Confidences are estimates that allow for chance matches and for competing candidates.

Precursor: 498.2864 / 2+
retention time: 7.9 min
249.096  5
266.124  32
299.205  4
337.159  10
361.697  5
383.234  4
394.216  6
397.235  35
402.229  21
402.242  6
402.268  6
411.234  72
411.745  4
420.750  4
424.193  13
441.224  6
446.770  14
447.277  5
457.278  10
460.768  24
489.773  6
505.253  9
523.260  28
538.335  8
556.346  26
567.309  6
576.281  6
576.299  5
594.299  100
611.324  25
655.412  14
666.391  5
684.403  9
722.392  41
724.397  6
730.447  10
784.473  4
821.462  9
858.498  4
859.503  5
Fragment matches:
ion	m/z
b2-NH3	249.10
b2	266.12
int(VAK)	299.21
b3	337.16
b7^2+	361.70
b8-H2O^2+	402.23
y4	402.27
b8^2+	411.23
y9-H2O^2+	420.75
b4	424.19
b9^2+	460.77
parent-NH3^2+	489.77
b5-H2O	505.25
b5	523.26
b6-H2O	576.28
b6	594.30
b7	722.39
y8	730.45
b8	821.46
y9	858.50
y9 iso1	859.50
Top candidate: HQASVAKVVG
Posterior probability: 99%
Formula: C43H74N14O13
Monoisotopic mass: 994.5560 Da
Bond coverage: 9 of 9
Order taken from the database: none

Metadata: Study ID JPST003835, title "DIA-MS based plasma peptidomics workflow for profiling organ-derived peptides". Organism(s): Mus musculus. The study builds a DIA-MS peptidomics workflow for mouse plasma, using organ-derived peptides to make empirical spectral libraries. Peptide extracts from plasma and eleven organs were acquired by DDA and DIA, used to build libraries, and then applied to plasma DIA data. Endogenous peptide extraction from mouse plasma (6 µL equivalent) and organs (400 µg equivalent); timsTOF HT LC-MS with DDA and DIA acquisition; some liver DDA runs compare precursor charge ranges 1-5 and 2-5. Sample details: material: muscle; extract: endogenous peptide extract. No digest: the peptides were measured without adding a protease. Run on timsTOF HT.